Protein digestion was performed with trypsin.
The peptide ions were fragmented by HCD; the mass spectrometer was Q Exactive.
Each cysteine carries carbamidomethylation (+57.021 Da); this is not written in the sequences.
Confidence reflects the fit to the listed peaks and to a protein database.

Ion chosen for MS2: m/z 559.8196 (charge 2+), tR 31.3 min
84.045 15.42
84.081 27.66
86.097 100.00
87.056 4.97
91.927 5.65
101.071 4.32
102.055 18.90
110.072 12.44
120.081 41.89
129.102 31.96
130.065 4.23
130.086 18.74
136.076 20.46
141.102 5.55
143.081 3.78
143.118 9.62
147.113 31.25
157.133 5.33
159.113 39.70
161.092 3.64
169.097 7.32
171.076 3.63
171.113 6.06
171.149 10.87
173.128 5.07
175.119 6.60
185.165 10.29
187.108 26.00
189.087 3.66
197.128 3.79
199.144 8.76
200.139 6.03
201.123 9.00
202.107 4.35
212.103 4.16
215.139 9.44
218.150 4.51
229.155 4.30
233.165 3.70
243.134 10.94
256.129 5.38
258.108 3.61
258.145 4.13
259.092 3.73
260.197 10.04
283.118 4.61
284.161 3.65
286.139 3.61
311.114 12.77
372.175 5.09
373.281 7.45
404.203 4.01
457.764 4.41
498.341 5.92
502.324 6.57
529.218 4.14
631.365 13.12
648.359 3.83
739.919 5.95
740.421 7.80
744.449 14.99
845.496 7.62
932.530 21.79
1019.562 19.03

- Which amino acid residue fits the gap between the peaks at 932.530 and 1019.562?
  The peaks are 87.032 apart, matching serine (S) with residue mass 87.032.

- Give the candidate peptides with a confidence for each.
    VSSTLEELLK: 0.99

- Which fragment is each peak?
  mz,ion
147.11,y1
260.20,y2
373.28,y3
502.32,y4
631.37,y5
744.45,y6
845.50,y7
932.53,y8
1019.56,y9
187.11,b2
129.10,y1-H2O
130.09,y1-NH3
457.76,y8-H2O(2+)
169.10,b2-H2O
256.13,b3-H2O
159.11,a2
161.09,internal ST-CO
171.08,internal ST-H2O
189.09,internal ST
197.13,internal TL-H2O
215.14,internal TL
243.13,internal LE
259.09,internal EE
372.18,internal LEE
84.05,imm E-H2O
84.08,imm K-NH3
86.10,imm L/I
102.06,imm E

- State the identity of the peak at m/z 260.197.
  m/z 260.197 is assigned as y2, that is, the last 2 residues (LK), charge 1+.

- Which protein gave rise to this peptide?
  ANTAR domain protein (Cthe_0203, A3DBW5, Acetivibrio thermocellus), residues 13 to 22.